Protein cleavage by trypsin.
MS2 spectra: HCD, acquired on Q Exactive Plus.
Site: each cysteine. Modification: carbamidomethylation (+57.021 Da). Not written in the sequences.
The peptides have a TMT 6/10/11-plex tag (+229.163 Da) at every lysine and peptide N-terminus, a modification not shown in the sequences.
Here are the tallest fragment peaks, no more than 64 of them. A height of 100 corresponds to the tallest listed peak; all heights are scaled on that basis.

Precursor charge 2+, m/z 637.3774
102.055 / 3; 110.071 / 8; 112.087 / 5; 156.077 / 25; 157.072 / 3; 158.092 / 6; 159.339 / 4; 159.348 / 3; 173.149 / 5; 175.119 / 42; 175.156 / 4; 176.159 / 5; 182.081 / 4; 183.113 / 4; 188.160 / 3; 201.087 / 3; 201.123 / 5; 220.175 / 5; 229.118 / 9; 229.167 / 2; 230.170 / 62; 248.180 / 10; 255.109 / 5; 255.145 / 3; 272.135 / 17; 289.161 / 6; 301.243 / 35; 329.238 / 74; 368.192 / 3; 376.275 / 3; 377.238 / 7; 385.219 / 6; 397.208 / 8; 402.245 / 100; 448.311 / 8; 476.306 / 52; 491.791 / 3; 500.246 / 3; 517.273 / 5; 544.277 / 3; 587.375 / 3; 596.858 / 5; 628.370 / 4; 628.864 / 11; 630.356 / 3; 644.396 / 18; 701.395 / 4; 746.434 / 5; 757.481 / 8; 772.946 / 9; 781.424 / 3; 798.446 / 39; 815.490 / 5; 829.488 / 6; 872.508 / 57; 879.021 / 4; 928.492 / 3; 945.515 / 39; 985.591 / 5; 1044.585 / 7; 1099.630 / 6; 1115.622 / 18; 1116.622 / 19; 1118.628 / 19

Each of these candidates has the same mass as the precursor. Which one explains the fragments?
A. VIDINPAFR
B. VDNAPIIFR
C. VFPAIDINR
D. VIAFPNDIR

Answer C: VFPAIDINR. Ion types: b and y; matched: 4 for A, 4 for B, 15 for C and 6 for D.

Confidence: 0.99
Peak annotations: 112.087 is imm. R-NH3; 158.092 is y1-NH3; 175.119 is y1; 201.123 is internal ID-CO; 229.118 is internal ID; 230.170 is cleaved tag; 272.135 is y2-NH3; 289.161 is y2; 301.243 is a1; 329.238 is b1; 385.219 is y3-NH3; 397.208 is internal PAID; 402.245 is y3; 448.311 is a2; 476.306 is b2; 500.246 is y4-NH3; 517.273 is y4; 628.370 is precursor-H2O 2+; 628.864 is precursor-NH3 2+; 630.356 is y5; 644.396 is b4; 701.395 is y6; 757.481 is b5; 781.424 is y7-NH3; 798.446 is y7; 872.508 is b6; 928.492 is y8-NH3; 945.515 is y8; 985.591 is b7; 1099.630 is b8